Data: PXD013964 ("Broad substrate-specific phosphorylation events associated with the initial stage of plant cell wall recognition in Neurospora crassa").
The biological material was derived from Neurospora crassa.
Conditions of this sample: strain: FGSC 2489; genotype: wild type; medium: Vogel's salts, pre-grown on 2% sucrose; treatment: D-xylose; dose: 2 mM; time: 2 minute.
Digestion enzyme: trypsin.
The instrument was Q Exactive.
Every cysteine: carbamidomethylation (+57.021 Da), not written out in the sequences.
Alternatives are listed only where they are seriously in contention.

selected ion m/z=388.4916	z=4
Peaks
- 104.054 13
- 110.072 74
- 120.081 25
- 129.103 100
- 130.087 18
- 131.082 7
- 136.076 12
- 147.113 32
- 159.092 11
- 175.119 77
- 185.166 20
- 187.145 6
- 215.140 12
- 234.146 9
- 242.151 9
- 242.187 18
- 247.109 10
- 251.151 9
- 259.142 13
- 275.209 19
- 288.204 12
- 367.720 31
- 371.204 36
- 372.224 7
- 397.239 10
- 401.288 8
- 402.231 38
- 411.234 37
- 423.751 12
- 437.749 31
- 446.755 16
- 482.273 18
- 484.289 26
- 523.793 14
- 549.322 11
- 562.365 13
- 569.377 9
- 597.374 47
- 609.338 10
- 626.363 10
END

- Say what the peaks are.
  110.072  imm. H
120.081  b_2-NH3(2+)
129.103  y_1-H2O
130.087  y_1-NH3
147.113  y_1
242.187  int(LK)
251.151  int(IH)
275.209  y_2
367.720  b_6(2+)
371.204  b_3
402.231  b_7-H2O(2+)
411.234  b_7(2+)
437.749  b_8-H2O(2+)
446.755  b_8(2+)
482.273  b_9(2+)
484.289  b_4
523.793  b_10-H2O(2+)
569.377  a_5
597.374  b_5

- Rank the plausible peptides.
  RVDLIHSAATVLKK (prob. 99%)

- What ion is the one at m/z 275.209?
  m/z 275.209: y_2, the last 2 residues (KK), charge 1+.

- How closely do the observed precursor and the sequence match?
  The deviation from the calculated m/z of 388.4899 is +4.4 ppm.